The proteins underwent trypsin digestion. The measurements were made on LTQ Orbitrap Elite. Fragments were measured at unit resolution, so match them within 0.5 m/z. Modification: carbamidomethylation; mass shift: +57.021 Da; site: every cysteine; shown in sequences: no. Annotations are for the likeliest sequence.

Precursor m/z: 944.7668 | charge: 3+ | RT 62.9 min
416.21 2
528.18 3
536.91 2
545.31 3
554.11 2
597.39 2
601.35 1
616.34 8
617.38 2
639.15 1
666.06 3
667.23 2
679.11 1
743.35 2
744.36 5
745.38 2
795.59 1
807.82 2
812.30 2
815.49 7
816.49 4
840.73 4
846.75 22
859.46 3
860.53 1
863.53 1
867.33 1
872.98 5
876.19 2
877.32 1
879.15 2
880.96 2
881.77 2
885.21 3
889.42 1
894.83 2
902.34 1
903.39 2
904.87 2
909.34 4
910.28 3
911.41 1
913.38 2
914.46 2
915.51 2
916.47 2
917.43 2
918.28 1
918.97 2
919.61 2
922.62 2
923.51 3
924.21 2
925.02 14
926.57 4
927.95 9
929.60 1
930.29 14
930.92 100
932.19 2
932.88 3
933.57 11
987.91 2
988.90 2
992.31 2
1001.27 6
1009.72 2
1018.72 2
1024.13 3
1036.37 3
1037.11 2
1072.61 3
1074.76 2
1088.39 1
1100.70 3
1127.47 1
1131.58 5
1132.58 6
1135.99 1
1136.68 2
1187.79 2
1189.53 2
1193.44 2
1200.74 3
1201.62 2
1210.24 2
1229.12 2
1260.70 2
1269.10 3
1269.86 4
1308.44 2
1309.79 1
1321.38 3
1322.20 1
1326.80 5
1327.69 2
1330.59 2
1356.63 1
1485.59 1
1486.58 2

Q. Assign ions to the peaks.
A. 416.21 is y3 +LQR | 545.31 is y4 +E | 616.34 is y5 +A | 744.36 is y6 +K | 815.49 is y7 +A | 1072.61 is y9 +QE | 536.91 is y9++ | 1330.59 is y11 +EE | 1131.58 is y18++ | 1269.10 is y20++ +CD | 846.75 is y20+++ | 1326.80 is y21++ +D | 926.57 is y8-H2O | 1193.44 is b9-NH3 | 617.38 is y5 isotope | 745.38 is y6 isotope

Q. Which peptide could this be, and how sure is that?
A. [Carbamyl]-HDCDLLREQYEEEQEAKAELQR, probability 0.85; else anything else, probability 0.15

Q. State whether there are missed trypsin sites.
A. The sequence shows 2: after R7 and K17.

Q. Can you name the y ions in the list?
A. y3, y4, y5, y6, y7, y9, y11, y18, y20 and y21.